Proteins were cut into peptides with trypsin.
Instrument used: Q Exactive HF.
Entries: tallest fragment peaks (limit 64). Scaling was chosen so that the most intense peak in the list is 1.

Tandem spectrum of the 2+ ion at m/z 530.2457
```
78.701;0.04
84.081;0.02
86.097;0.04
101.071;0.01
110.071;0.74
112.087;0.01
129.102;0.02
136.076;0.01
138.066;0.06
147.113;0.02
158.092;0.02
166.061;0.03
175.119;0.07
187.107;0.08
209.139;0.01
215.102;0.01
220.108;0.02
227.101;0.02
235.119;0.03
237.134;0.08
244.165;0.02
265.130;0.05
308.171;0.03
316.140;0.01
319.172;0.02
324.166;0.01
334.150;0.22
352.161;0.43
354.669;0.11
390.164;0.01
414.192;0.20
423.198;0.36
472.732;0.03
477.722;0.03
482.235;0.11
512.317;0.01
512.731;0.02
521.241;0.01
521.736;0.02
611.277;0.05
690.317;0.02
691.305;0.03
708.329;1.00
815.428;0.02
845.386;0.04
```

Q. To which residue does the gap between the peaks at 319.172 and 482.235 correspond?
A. The separation is 163.063, consistent with tyrosine (Y) at residue mass 163.063.

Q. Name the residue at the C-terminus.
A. R = arginine.

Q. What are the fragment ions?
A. 175.12 (y1), 319.17 (y3), 482.24 (y4), 611.28 (y5), 708.33 (y6), 354.67 (y6 2+), 845.39 (y7), 423.20 (y7 2+), 472.73 (y8 2+), 215.10 (b2), 352.16 (b3), 158.09 (y1-NH3), 690.32 (y6-H2O), 691.31 (y6-NH3), 414.19 (y7-H2O 2+), 334.15 (b3-H2O), 187.11 (a2), 324.17 (a3), 521.24 (parent-H2O 2+), 521.74 (parent-NH3 2+), 209.14 (int(VH-CO)), 227.10 (int(PE)), 235.12 (int(HP)), 237.13 (int(VH)), 390.16 (int(PEY)), 110.07 (H immonium), 112.09 (R-NH3 immonium), 136.08 (Y immonium)

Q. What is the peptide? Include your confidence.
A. DVHPEYGSR (confidence 99%)

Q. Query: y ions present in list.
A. y1, y3, y4, y5, y6, y7 and y8.

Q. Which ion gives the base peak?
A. The peak at m/z 708.329 is the ion y6, which here means the last 6 residues (PEYGSR), charge 1+.